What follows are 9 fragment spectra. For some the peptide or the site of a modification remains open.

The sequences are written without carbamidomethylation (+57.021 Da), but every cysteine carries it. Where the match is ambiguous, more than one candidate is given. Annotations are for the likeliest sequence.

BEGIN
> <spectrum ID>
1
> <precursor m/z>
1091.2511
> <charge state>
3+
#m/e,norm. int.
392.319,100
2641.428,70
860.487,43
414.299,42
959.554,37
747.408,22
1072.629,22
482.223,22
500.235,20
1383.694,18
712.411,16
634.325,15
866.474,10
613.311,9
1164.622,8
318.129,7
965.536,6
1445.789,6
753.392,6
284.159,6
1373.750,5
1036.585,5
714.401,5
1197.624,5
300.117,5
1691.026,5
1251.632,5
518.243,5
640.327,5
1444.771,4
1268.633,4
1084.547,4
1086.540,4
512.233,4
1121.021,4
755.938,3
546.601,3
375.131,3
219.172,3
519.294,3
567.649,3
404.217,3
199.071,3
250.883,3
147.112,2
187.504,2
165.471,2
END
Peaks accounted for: y1 +K at 147.11, y4 +QML at 519.29, y5 +D at 634.33, y6 +I at 747.41, y7 +L at 860.49, y8 +V at 959.55, y9 +L at 1072.63, y11 +DW at 1373.75, y12 +A at 1444.77, y23 at 2641.43, b3 +TSE at 318.13, b5 +IS at 518.24, b3-H2O at 300.12, b5-H2O at 500.24, b6-H2O at 613.31, b22-H2O^2 at 1197.62, int. DQM at 375.13, int. PADLD at 512.23, int. PADLDK at 640.33
Top hit: TSEISIPADLDKTITELADWLVLIDQMLK (probable)
Backbone bonds with an ion: 12 of 28
Observed mass: 3270.731 Da
Order taken from the database: T1-E3, I4-S5, P7-L17, D19-W20, Q26-L28

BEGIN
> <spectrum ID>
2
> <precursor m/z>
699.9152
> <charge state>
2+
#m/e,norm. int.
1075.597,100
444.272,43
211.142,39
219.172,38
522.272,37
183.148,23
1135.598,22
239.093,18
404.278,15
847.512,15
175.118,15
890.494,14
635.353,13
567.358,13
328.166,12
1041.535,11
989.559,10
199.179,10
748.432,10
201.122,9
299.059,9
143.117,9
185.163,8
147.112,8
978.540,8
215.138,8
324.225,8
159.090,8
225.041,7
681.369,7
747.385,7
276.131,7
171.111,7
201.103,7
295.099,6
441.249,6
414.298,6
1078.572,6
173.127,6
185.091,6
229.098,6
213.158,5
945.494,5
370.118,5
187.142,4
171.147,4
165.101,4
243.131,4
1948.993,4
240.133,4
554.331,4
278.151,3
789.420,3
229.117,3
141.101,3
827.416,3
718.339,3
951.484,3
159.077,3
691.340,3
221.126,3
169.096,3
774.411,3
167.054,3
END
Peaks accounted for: y1 +K at 147.11, y2 +M at 278.15, y4 +PF at 522.27, y5 +L at 635.35, y6 +I at 748.43, y7 +V at 847.51, y8 +M at 978.54, y9 +P at 1075.60, b2 +LP at 211.14, b3 +I at 324.23, a2 at 183.15, int. PMV at 328.17, int. IPMV at 441.25, int. PMVIL at 554.33
Top hit: LPIPMVILPFMK (confident)
Backbone bonds with an ion: 9 of 11
Observed mass: 1397.816 Da
Order taken from the database: L1-P2, P9-F10

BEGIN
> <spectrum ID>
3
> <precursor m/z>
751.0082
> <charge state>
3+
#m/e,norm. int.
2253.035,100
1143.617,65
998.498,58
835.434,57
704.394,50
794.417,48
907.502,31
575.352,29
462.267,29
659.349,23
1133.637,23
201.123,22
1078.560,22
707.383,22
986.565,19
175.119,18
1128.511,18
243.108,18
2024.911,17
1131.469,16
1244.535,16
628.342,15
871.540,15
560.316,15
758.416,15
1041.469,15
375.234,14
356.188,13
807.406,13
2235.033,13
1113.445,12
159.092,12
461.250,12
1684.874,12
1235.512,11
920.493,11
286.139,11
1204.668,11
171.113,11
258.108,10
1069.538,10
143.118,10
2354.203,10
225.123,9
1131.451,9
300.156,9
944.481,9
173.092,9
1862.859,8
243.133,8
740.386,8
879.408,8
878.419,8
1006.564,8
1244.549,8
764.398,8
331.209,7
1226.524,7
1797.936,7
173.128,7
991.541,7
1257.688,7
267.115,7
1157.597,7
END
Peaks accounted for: y1 +R at 175.12, y3 +SL at 375.23, y4 +S at 462.27, y5 +L at 575.35, y6 +E at 704.39, y7 +M at 835.43, y8 +Y at 998.50, y9 +A at 1069.54, b2 +VT at 201.12, b12-H2O at 1235.51, a2 at 173.13
Top hit: VTMTEDTSTDTAYMELSSLR (probable)
Backbone bonds with an ion: 9 of 19
Observed mass: 2250.003 Da
Order taken from the database: V1-T2, M3-T11, S18-L19

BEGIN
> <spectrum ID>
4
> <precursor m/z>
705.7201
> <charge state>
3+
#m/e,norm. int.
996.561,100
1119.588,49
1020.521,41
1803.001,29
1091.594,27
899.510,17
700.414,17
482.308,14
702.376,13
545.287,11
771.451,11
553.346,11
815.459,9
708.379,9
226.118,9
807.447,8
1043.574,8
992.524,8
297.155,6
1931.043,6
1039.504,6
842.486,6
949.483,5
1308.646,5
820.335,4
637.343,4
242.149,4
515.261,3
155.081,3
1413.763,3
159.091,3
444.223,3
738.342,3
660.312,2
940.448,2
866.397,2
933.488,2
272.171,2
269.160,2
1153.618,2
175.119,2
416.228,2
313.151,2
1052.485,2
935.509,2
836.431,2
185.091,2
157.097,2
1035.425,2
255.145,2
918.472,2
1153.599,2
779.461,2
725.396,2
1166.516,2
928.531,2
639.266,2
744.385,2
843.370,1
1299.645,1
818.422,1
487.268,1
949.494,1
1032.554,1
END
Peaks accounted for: y1 +R at 175.12, y2 +P at 272.17, y4 +PI at 482.31, y5 +A at 553.35, y6 +F at 700.41, y7 +A at 771.45, y8 +A at 842.49, y9 +G at 899.51, y10 +P at 996.56, y19 at 1803.00, y20 +Q at 1931.04, b2 +SP at 185.09, b3 +Q at 313.15, b6 +PAR at 637.34, b10 at 949.48, b11 +A at 1020.52, b12 +V at 1119.59, b16^2 at 708.38, y2-NH3 at 255.15, a2 at 157.10, a11 at 992.52, a12 at 1091.59, int. PG at 155.08, int. PQ at 226.12, int. AAV at 242.15, int. QPA at 297.16, int. PGAAF at 444.22, int. PGAAFA at 515.26
Top hit: SPQPARPGSAAVPGAAFAPIPR (confident)
Backbone bonds with an ion: 14 of 21
Observed mass: 2114.138 Da
Order taken from the database: S1-P2, P4-R6, P7-A10, P19-I20

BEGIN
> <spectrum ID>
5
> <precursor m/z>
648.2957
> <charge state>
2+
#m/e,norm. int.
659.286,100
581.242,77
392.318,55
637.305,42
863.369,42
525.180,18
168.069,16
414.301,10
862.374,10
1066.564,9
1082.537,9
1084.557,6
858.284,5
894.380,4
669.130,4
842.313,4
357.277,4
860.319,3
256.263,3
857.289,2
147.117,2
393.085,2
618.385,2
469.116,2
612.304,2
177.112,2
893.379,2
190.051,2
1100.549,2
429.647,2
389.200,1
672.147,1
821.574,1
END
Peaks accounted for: no ion series assigned
Top hit: no reliable match
Observed mass: 1294.577 Da

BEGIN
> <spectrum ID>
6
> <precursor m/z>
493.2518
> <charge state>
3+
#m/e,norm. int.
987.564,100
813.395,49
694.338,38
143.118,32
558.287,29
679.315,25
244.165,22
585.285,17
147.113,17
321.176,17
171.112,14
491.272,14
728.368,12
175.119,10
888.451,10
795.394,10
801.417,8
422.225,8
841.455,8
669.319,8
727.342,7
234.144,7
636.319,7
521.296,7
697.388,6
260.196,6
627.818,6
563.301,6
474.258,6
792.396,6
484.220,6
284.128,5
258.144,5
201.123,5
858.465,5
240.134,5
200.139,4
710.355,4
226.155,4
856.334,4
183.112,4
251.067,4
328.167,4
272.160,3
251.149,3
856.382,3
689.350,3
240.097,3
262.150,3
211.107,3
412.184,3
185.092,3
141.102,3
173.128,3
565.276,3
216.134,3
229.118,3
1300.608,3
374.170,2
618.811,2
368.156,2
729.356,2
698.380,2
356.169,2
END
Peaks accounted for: y1 +K at 147.11, y5 at 558.29, b2 +IH at 251.15, b5 +NAE at 565.28, b6 +N at 679.32, b7 +I at 792.40, y2-NH3 at 258.14, y6-NH3 at 669.32
Top hit: IHNAENIQPGEQK (likely)
Observed mass: 1476.734 Da

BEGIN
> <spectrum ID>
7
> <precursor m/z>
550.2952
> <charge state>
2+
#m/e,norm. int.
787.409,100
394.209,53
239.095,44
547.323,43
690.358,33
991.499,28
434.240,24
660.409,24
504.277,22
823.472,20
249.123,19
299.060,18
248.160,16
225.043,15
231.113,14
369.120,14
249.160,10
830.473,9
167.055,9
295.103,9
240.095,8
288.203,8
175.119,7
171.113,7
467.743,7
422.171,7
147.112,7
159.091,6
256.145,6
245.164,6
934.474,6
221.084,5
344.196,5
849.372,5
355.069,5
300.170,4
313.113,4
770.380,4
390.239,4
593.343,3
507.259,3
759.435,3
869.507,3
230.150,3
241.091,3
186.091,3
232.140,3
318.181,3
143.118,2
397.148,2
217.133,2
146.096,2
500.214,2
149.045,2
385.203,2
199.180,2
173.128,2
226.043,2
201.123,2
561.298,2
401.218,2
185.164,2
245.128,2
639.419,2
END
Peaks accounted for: y1 +K at 147.11, y2 +T at 248.16, y3 +W at 434.24, y4 +L at 547.32, y5 +I at 660.41, y6 +Y at 823.47, y2-H2O at 230.15, b3-H2O at 422.17, a2 at 249.12, int. YIL at 390.24, int. LWT at 401.22, imm. W at 159.09
Top hit: EFYILWTK (probable)
Backbone bonds with an ion: 6 of 7
Observed mass: 1098.576 Da
Order taken from the database: E1-F2

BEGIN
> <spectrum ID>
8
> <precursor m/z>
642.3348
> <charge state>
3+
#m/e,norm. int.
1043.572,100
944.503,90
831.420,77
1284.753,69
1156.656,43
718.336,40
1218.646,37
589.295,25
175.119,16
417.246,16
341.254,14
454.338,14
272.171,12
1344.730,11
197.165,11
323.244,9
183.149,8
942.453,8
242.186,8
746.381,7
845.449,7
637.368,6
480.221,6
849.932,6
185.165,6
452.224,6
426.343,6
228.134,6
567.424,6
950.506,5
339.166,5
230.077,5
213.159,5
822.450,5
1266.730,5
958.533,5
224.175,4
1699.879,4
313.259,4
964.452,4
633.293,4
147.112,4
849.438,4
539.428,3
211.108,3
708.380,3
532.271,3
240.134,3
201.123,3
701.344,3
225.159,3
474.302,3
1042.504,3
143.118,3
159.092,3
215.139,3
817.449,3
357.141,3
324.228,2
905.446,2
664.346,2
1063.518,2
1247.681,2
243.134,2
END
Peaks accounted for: y1 +R at 175.12, y5 at 633.29, y6 +L at 746.38, y7 +V at 845.45, y8 +I at 958.53, y10 +PY at 1218.65, y15^2 at 849.44, b2 +VQ at 228.13, b2-NH3 at 211.11, b10-NH3 at 1063.52, b10-NH3^2 at 532.27, y15^2 iso1 at 849.93
Top hit: VQGIDGHPYIVLNNTER (probable)
Backbone bonds with an ion: 7 of 16
Observed mass: 1923.983 Da
Order taken from the database: V1-Q2, G3-H7, P8-Y9, N13-E16

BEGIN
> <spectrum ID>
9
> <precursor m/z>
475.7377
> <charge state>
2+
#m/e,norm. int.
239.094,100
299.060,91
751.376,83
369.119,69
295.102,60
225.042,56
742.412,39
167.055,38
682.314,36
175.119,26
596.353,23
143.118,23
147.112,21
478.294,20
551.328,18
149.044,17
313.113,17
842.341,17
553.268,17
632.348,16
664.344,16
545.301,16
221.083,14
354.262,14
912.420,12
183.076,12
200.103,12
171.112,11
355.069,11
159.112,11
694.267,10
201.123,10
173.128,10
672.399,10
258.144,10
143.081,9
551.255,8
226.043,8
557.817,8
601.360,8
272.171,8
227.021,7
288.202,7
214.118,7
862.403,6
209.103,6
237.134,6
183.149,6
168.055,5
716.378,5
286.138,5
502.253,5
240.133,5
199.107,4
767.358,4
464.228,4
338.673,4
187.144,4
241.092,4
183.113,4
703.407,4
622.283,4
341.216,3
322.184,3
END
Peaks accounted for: y1 +R at 175.12, y4 +MGT at 464.23, y5 +S at 551.26, y6 +L at 664.34, y7 +S at 751.38, b2 +AQ at 200.10, y8-NH3 at 862.40, b2-NH3 at 183.08
Top hit: AQSLSMGTR (likely)
Observed mass: 949.461 Da

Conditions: The sample was sourced from Homo sapiens. Observational proteomic study comparing podocyte proteins in laser-microdissected glomeruli from kidney biopsies of adults with minimal change disease and primary focal segmental glomerulosclerosis against membranous nephropathy (proteinuric control) and time-zero kidney transplant biopsies (nonproteinuric control). Each case was processed and analysed separately by label-free LC-MS/MS. Sample conditions: material: kidney glomeruli (laser-microdissected, FFPE biopsy); clinical group: membranous nephropathy. Digestion was done with trypsin. The experiment used Q Exactive as its mass spectrometer.